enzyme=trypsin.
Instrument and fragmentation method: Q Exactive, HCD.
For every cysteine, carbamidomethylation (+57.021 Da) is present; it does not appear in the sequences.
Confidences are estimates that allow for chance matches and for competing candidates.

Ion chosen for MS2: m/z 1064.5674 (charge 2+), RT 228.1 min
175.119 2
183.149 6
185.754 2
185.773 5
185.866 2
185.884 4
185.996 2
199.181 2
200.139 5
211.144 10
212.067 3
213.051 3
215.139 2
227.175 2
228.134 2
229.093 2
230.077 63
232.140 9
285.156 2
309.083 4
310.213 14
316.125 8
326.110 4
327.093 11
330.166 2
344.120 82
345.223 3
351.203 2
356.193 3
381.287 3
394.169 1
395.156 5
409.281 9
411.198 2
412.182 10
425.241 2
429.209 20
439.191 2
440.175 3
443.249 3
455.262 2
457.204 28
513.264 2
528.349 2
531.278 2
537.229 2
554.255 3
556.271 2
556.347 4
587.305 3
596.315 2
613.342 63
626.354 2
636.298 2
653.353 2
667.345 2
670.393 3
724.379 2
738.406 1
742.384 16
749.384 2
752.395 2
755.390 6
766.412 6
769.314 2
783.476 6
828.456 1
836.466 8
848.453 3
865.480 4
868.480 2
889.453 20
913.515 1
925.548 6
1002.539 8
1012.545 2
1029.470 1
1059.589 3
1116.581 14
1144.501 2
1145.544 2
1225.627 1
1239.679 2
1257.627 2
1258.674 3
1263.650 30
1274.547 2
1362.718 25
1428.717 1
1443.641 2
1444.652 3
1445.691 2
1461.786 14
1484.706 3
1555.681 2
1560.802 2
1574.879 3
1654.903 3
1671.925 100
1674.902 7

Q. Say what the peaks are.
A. 175.119 -> y1 +R, 232.140 -> y2 +G, 345.223 -> y3 +I, 613.342 -> y6 +PGN, 742.384 -> y7 +E, 889.453 -> y8 +F, 1002.539 -> y9 +L, 1116.581 -> y10 +N, 1263.650 -> y11 +F, 1362.718 -> y12 +V, 1461.786 -> y13 +V, 1574.879 -> y14 +I, 1671.925 -> y15 +P, 836.466 -> y15++, 230.077 -> b2 +DN, 344.120 -> b3 +N, 457.204 -> b4 +I, 554.255 -> b5 +P, 667.345 -> b6 +I, 766.412 -> b7 +V, 865.480 -> b8 +V, 1012.545 -> b9 +F, 1239.679 -> b11 +NL, 596.315 -> y6-NH3, 724.379 -> y7-H2O, 1654.903 -> y15-NH3, 212.067 -> b2-H2O, 213.051 -> b2-NH3, 326.110 -> b3-H2O, 327.093 -> b3-NH3, 439.191 -> b4-H2O, 440.175 -> b4-NH3, 537.229 -> b5-NH3, 749.384 -> b7-NH3, 848.453 -> b8-NH3, 316.125 -> a3, 429.209 -> a4, 183.149 -> int IP-CO, 200.139 -> int NI-CO, 211.144 -> int IP, 228.134 -> int NI, 229.093 -> int NN, 285.156 -> int GNI, 310.213 -> int PIV, 409.281 -> int PIVV, 556.347 -> int PIVVF, 670.393 -> int PIVVFN

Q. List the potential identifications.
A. DNNIPIVVFNLFEPGNIGR
Confidence in the match: 0.99
Also possible: none in contention

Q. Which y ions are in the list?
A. y1, y2, y3, y6, y7, y8, y9, y10, y11, y12, y13, y14 and y15.

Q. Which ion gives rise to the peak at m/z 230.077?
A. The signal at m/z 230.077 is annotated b2: the first 2 residues (DN), charge 1+.